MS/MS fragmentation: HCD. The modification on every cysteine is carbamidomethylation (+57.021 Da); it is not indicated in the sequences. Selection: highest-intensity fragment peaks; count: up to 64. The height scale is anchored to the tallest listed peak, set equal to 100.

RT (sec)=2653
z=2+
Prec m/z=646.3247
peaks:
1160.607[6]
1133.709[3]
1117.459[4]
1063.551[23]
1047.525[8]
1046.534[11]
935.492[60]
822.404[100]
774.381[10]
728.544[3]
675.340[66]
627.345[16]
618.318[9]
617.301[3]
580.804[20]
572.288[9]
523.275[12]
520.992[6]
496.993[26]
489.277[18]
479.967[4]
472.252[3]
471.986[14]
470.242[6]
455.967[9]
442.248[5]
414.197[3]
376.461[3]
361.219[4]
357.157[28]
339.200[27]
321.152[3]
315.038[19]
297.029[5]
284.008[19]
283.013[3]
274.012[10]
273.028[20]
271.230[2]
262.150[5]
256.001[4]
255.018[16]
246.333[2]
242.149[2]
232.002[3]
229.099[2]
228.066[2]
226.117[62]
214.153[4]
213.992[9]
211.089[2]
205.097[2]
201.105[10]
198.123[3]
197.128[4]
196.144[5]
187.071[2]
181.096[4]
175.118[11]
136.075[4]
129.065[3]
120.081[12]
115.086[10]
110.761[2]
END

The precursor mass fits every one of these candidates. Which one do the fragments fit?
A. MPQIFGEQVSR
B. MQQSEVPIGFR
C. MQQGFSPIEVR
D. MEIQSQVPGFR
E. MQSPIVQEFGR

Option A, MPQIFGEQVSR.

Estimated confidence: 99%
Annotation: {"120.081": "imm(F)", "175.118": "y(1)", "187.071": "int. GE", "198.123": "int. PQ-CO", "201.105": "a(2)", "205.097": "int. FG", "211.089": "b(2)-H2O", "214.153": "int. QI-CO", "226.117": "int. PQ", "229.099": "b(2)", "242.149": "int. QI", "262.150": "y(2)", "339.200": "int. PQI", "357.157": "b(3)", "361.219": "y(3)", "414.197": "int. GEQV", "442.248": "a(4)", "470.242": "b(4)", "472.252": "y(4)-NH3", "489.277": "y(4)", "523.275": "y(9)-H2O++", "572.288": "y(10)-NH3++", "580.804": "y(10)++", "618.318": "y(5)", "675.340": "y(6)", "822.404": "y(7)", "935.492": "y(8)", "1063.551": "y(9)", "1160.607": "y(10)"}